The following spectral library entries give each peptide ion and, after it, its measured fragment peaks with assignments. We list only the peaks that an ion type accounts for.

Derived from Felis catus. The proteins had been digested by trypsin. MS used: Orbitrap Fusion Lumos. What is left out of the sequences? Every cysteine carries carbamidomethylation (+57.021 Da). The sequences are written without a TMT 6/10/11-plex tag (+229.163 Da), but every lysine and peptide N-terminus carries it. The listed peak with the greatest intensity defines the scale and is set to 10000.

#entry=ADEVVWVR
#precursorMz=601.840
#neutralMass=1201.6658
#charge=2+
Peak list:
112.09, 753 (R-NH3 immonium) | 158.09, 1014 (y1-NH3+) | 159.09, 4393 (W immonium) | 175.12, 10000 (y1+) | 230.17, 7277 (intact tag)
257.16, 1290 (y2-NH3+) | 258.16, 577 (VW-CO internal) | 273.21, 1205 (a1+) | 286.15, 1217 (VW internal) | 301.21, 731 (b1+)
416.23, 3577 (b2+) | 443.24, 1459 (y3-NH3+) | 460.26, 901 (y3+) | 545.27, 3491 (b3+) | 559.33, 661 (y4+)
592.84, 1259 (p-H2O++) | 616.35, 1077 (a4+) | 644.34, 5957 (b4+) | 658.40, 1855 (y5+) | 743.41, 9806 (b5+)
787.44, 3530 (y6+) | 901.49, 542 (a6+) | 902.47, 1281 (y7+) | 929.49, 4404 (b6+) | 1028.56, 1913 (b7+)
$$$$
Probability correct: 99%

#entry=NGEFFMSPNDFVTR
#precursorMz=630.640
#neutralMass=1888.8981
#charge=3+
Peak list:
102.05, 995 (E immonium) | 104.05, 1368 (M immonium) | 120.08, 10000 (F immonium) | 175.12, 883 (y1+) | 230.17, 2974 (intact tag)
327.13, 608 (PND internal) | 334.14, 806 (GEF internal) | 344.21, 523 (b1+) | 502.29, 818 (a3+) | 522.30, 1306 (y4+)
530.28, 2255 (b3+) | 637.33, 613 (y5+) | 649.35, 704 (a4+) | 677.34, 4070 (b4+) | 733.37, 505 (y6-H2O+)
751.37, 1226 (y6+) | 796.42, 1180 (a5+) | 824.41, 2952 (b5+) | 848.42, 3076 (y7+) | 935.45, 1569 (y8+)
955.45, 537 (b6+) | 1066.50, 726 (y9+)
$$$$
Probability correct: 99%

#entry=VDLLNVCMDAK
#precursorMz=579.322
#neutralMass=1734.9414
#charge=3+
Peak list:
104.05, 755 (M immonium) | 133.04, 1345 (C(cam) immonium) | 230.17, 5176 (intact tag) | 329.24, 649 (b1+) | 376.27, 10000 (y1+)
444.26, 2423 (b2+) | 447.31, 4231 (y2+) | 557.35, 5210 (b3+) | 562.34, 4604 (y3+) | 670.43, 3889 (b4+)
693.38, 3757 (y4+) | 756.48, 696 (a5+) | 784.47, 7310 (b5+) | 853.41, 2549 (y5+) | 883.54, 1669 (b6+)
$$$$
Probability correct: 99%